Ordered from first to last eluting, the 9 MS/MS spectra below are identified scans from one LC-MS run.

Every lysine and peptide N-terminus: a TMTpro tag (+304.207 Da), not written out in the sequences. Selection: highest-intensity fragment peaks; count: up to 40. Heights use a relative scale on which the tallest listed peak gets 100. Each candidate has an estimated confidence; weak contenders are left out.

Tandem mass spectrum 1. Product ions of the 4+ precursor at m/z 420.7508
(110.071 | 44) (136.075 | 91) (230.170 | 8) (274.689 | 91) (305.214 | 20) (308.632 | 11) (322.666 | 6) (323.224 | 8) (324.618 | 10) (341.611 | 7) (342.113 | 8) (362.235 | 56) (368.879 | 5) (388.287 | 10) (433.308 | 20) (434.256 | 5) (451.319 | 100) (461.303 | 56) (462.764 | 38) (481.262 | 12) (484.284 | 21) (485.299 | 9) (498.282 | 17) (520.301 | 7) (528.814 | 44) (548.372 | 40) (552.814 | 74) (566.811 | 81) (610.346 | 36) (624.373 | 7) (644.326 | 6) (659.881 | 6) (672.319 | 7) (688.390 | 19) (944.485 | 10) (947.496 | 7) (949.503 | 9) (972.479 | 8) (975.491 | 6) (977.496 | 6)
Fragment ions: 451.319: y1 +K | 548.372: y2 +P | 274.689: y2(2+) | 485.299: y6(2+) | 528.814: y7(2+) +S | 610.346: y8(2+) +Y | 659.881: y9(2+) +V | 362.235: b1 +G | 461.303: b2 +V | 462.764: b6(2+) | 498.282: b7(2+) +A | 566.811: b8(2+) +H | 520.301: y7-NH3(2+) | 433.308: a2 | 110.071: imm. H | 136.075: imm. Y | 305.214: whole tag
Proposed sequence: GVYSGRAHPK
Certainty: almost certain
Molecular formula: C63[13C]14H124N18[15N]4O19
Precursor error: -1.4 ppm
Source protein: Calcyphosin (CAPS, Q13938)
Protein positions: 206-215
Protein's organism: Homo sapiens

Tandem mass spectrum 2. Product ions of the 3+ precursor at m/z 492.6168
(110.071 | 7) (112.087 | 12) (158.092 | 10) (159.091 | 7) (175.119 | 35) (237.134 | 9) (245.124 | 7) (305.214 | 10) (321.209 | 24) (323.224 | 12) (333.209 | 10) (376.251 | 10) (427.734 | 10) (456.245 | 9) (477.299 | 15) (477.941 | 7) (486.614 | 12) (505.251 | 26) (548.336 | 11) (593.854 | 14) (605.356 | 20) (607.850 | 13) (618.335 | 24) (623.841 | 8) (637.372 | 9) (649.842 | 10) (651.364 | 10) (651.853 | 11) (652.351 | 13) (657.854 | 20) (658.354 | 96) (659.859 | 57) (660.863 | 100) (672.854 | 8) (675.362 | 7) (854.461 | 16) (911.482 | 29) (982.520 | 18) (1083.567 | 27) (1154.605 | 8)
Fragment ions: 175.119: y1 +R | 505.251: y4 +GWS | 618.335: y5 +L | 376.251: b1 +A | 477.299: b2 +T | 548.336: b3 +A | 605.356: b4 +G | 607.850: b9(2+) | 651.364: b10(2+) +S | 158.092: y1-NH3 | 245.124: y2-NH3 | 854.461: y7-NH3 | 427.734: y7-NH3(2+) | 911.482: y8-NH3 | 456.245: y8-NH3(2+) | 982.520: y9-NH3 | 1083.567: y10-NH3 | 486.614: precursor-H2O(3+) | 112.087: imm. R-NH3 | 159.091: imm. W | 305.214: whole tag
Proposed sequence: ATAGPRLGWSR
Certainty: almost certain
Molecular formula: C59[13C]7H107N19[15N]2O17
Precursor error: -3.0 ppm
Source protein: Liprin-beta-1 (PPFIBP1, Q86W92)
Protein positions: 621-631
Protein's organism: Homo sapiens

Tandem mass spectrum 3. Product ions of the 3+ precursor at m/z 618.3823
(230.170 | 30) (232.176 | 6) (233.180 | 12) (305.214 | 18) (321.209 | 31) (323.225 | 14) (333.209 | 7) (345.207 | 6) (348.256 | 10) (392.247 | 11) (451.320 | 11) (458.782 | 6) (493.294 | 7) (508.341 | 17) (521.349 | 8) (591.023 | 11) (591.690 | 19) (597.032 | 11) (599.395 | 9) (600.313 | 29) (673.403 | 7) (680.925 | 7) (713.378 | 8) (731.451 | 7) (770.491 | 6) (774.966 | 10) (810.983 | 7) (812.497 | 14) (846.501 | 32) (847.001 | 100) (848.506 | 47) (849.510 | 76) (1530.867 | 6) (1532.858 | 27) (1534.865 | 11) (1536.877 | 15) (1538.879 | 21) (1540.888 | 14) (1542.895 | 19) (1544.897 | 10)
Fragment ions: 451.320: y1 +K | 508.341: y2 +G | 521.349: y4(2+) +TK | 599.395: y6(2+) +GV | 680.925: y7(2+) +Y | 731.451: y8(2+) +T | 392.247: b1 +S | 493.294: b2 +T | 713.378: b4 +YG | 673.403: b7(2+) +VTK | 305.214: whole tag
Proposed sequence: STYGVTKGK
Certainty: highly likely
Molecular formula: C65[13C]21H144N14[15N]6O23
Precursor error: +0.6 ppm
Source protein: Heterogeneous nuclear ribonucleoprotein U-like protein 2 (HNRNPUL2, Q1KMD3)
Protein positions: 283-291
Protein's organism: Homo sapiens

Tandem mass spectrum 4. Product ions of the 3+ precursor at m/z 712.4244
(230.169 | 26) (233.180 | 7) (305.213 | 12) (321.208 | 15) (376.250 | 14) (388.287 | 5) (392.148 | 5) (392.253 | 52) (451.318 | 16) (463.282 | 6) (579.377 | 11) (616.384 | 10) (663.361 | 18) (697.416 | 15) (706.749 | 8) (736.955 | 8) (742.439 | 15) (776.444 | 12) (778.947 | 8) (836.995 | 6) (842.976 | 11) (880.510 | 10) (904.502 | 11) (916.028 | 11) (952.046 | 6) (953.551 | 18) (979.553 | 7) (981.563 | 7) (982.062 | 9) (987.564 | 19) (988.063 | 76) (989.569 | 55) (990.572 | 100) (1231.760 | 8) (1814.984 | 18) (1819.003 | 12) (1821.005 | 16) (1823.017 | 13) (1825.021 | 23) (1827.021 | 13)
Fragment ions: 451.318: y1 +K | 579.377: y2 +Q | 742.439: y3 +Y | 1231.760: y5 +GK | 616.384: y5(2+) | 736.955: y7(2+) +LQ | 836.995: y9(2+) +AE | 880.510: y10(2+) +S | 376.250: b1 +A | 463.282: b2 +S | 663.361: b4 +AE | 776.444: b5 +L | 904.502: b6 +Q | 697.416: b8(2+) +GK | 778.947: b9(2+) +Y | 842.976: b10(2+) +Q | 706.749: precursor-NH3(3+) | 305.213: whole tag
Proposed sequence: ASAELQGKYQK
Certainty: almost certain
Molecular formula: C77[13C]21H162N18[15N]6O27
Precursor error: -2.5 ppm
Source protein: Protein phosphatase 1 regulatory subunit 21 (PPP1R21, Q6ZMI0)
Protein positions: 2-12
Protein's organism: Homo sapiens

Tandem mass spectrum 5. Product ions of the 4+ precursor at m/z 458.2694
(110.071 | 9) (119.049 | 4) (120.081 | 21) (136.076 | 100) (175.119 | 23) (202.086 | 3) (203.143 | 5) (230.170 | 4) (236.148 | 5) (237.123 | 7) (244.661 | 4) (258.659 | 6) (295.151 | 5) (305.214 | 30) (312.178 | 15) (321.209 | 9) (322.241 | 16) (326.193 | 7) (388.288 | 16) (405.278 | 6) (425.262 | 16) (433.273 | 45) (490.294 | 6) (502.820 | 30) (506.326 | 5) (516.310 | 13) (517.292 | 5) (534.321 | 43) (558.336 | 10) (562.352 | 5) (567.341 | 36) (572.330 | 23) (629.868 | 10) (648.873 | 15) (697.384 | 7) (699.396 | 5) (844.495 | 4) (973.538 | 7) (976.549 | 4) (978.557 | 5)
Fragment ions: 175.119: y1 +R | 312.178: y2 +H | 425.262: y3 +L | 572.330: y4 +F | 502.820: y5(2+) +K | 567.341: y6(2+) +E | 648.873: y7(2+) +Y | 699.396: y8(2+) +T | 433.273: b1 +Q | 534.321: b2 +T | 697.384: b3 +Y | 629.868: b5(2+) +EK | 295.151: y2-NH3 | 558.336: y6-H2O(2+) | 516.310: b2-H2O | 517.292: b2-NH3 | 405.278: a1 | 506.326: a2 | 562.352: int EK | 110.071: imm. H | 120.081: imm. F | 136.076: imm. Y | 305.214: whole tag
Proposed sequence: QTYEKFLHR
Certainty: almost certain
Molecular formula: C72[13C]14H134N18[15N]4O21
Precursor error: +2.2 ppm
Source protein: Unconventional myosin-Id (MYO1D, O94832)
Protein positions: 630-638
Protein's organism: Homo sapiens

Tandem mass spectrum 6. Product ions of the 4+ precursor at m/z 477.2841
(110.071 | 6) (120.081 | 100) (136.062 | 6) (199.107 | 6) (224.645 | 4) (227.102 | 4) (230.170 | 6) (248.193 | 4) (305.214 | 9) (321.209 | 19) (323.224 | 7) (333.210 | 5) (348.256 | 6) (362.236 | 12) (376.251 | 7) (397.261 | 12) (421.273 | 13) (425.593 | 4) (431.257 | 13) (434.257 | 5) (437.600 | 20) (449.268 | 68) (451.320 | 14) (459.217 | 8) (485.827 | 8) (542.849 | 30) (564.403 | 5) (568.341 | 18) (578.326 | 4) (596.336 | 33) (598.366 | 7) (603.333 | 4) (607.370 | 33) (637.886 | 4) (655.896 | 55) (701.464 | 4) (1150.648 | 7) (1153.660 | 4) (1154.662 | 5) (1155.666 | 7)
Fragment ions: 451.320: y1 +K | 564.403: y2 +L | 701.464: y3 +H | 485.827: y5(2+) +LR | 542.849: y6(2+) +N | 607.370: y7(2+) +E | 655.896: y8(2+) +P | 437.600: y8(3+) | 362.236: b1 +G | 449.268: b2 +S | 596.336: b3 +F | 603.333: b8(2+) | 598.366: y7-H2O(2+) | 431.257: b2-H2O | 578.326: b3-H2O | 421.273: a2 | 568.341: a3 | 199.107: int PE-CO | 227.102: int PE | 110.071: imm. H | 120.081: imm. F | 305.214: whole tag
Proposed sequence: GSFPENLRHLK
Certainty: almost certain
Molecular formula: C74[13C]14H142N20[15N]4O22
Precursor error: -0.5 ppm
Source protein: HLA class II histocompatibility antigen gamma chain (CD74, P04233)
Protein positions: 160-170
Protein's organism: Homo sapiens

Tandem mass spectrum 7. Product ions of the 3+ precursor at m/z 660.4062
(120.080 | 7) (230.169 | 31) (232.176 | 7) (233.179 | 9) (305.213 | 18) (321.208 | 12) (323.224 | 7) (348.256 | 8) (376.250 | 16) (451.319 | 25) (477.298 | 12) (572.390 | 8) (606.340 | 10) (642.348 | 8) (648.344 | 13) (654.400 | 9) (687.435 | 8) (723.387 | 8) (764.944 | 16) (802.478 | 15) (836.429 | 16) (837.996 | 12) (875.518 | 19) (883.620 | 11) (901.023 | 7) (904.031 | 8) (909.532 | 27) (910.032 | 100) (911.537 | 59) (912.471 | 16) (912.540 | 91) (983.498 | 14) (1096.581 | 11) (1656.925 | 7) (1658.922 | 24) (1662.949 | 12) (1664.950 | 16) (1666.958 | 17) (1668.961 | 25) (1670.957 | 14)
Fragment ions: 451.319: y1 +K | 883.620: y2 +K | 572.390: y4(2+) +FI | 687.435: y6(2+) +TE | 802.478: y8(2+) +TE | 376.250: b1 +A | 477.298: b2 +T | 606.340: b3 +E | 836.429: b5 +TE | 983.498: b6 +F | 1096.581: b7 +I | 764.944: b8(2+) +K | 348.256: a1 | 654.400: precursor-H2O(3+) | 120.080: imm. F | 305.213: whole tag
Proposed sequence: ATETEFIKK
Certainty: almost certain
Molecular formula: C72[13C]21H154N14[15N]6O25
Precursor error: +2.4 ppm
Source protein: Testis-expressed protein 2 (TEX2, Q8IWB9)
Protein positions: 1003-1011
Protein's organism: Homo sapiens

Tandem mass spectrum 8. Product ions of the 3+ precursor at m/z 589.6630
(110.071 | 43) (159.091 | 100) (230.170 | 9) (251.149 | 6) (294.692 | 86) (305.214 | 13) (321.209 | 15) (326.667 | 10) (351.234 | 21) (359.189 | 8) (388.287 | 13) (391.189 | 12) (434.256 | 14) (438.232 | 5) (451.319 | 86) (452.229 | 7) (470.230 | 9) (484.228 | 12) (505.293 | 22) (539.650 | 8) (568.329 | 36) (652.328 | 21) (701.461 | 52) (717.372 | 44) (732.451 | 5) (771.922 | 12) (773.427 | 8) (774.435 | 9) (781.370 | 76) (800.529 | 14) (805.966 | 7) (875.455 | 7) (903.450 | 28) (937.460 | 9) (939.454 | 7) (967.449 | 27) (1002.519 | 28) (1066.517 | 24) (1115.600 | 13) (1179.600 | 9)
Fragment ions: 451.319: y1 +K | 294.692: y2(2+) +H | 701.461: y3 +I | 351.234: y3(2+) | 800.529: y4 +V | 434.256: b1 +E | 505.293: b2 +A | 652.328: b3 +M(+15.99) | 781.370: b4 +E | 967.449: b5 +W | 1066.517: b6 +V | 1179.600: b7 +I | 717.372: b4-CH4SO | 903.450: b5-CH4SO | 1002.519: b6-CH4SO | 1115.600: b7-CH4SO | 939.454: a5 | 568.329: precursor-CH4SO(3+) | 251.149: int IH | 110.071: imm. H | 159.091: imm. W | 305.214: whole tag
Proposed sequence: EAM(+15.99)EWVIHK
Certainty: almost certain
Molecular formula: C68[13C]14H129N15[15N]4O21S
Precursor error: -0.6 ppm
Source protein: PRELI domain containing protein 3B (PRELID3B, Q9Y3B1)
Protein positions: 158-166
Protein's organism: Homo sapiens

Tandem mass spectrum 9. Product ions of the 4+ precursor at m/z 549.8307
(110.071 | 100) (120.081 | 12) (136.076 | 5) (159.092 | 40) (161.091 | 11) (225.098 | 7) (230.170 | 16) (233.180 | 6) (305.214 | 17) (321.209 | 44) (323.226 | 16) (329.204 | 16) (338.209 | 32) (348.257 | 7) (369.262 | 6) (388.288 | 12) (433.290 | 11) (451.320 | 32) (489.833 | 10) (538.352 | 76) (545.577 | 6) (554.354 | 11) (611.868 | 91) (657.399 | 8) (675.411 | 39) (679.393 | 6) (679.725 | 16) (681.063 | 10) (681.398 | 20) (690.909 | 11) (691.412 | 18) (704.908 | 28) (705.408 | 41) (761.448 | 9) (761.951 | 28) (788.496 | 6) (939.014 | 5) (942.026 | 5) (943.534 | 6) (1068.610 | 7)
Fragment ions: 451.320: y1 +K | 538.352: y2 +S | 675.411: y3 +H | 338.209: y3(2+) | 788.496: y4 +L | 369.262: b1(2+) +K | 433.290: b2(2+) +Q | 489.833: b3(2+) +L | 554.354: b4(2+) +E | 611.868: b5(2+) +D | 704.908: b6(2+) +W | 761.448: b7(2+) +L | 657.399: y3-H2O | 329.204: y3-H2O(2+) | 545.577: precursor-NH3(4+) | 225.098: int HS | 110.071: imm. H | 159.092: imm. W | 305.214: whole tag | 705.408: b6(2+)+i
Proposed sequence: KQLEDWLHSK
Certainty: almost certain
Molecular formula: C82[13C]21H165N19[15N]6O26
Precursor error: +2.4 ppm
Source protein: DNA repair protein RAD50 (RAD50, Q92878)
Protein positions: 574-583
Protein's organism: Homo sapiens

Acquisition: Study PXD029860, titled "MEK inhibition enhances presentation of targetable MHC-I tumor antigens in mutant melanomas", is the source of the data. organism=Homo sapiens. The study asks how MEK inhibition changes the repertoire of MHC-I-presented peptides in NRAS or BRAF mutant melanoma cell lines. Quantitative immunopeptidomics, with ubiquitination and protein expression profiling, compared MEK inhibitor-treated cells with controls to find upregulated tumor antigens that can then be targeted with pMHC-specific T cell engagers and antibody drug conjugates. MHC-I peptide immunoprecipitation from melanoma cell lines treated with MEK inhibitors (binimetinib or trametinib), multiplexed quantitative LC-MS/MS on Orbitrap Q Exactive HF-X or Orbitrap Exploris 480. Sample conditions: strain: SK-MEL-28; material: melanoma cells. The protein sample was treated with trypsin for digestion. Instrument: Orbitrap Exploris 480; fragmentation: HCD.